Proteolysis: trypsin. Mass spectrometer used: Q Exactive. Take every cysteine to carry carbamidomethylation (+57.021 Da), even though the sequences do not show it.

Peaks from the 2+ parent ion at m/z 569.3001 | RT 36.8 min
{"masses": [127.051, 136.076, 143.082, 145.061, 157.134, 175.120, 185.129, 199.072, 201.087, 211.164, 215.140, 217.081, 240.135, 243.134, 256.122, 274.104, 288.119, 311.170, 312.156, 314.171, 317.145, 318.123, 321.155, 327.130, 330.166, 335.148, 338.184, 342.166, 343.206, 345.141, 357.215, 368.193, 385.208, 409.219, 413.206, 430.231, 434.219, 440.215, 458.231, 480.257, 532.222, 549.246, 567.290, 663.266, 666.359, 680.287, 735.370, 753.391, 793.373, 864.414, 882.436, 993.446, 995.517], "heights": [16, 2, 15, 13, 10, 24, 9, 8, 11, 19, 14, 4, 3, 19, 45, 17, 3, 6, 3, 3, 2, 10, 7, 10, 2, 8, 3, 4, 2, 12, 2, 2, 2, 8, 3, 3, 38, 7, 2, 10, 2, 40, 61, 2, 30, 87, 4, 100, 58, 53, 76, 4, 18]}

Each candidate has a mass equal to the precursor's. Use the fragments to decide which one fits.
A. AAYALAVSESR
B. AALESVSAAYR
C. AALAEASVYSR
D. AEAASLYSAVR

Answer: B

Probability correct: 0.99
Peak assignments:
immonium Y: 136.076
b2+: 143.082
internal AL-CO: 157.134
y1+: 175.120
internal AL: 185.129
internal ES-H2O: 199.072
internal LE-CO: 215.140
internal ES: 217.081
internal LE: 243.134
internal LES-H2O: 312.156
internal ALE: 314.171
y2-NH3+: 321.155
internal LES: 330.166
y2+: 338.184
a4+: 357.215
y7-H2O++: 368.193
b4+: 385.208
y3+: 409.219
y4+: 480.257
y5+: 567.290
y6+: 666.359
y7+: 753.391
y8+: 882.436
y9+: 995.517
Likely also present: GSEALMDVCR, charge 2, m/z 569.26; its peaks: b2+ 145.061, b3+ 274.104, y2+ 335.148, b4+ 345.141, y3+ 434.219, y4+ 549.246, y5+ 680.287, y6+ 793.373, y7+ 864.414, y8+ 993.446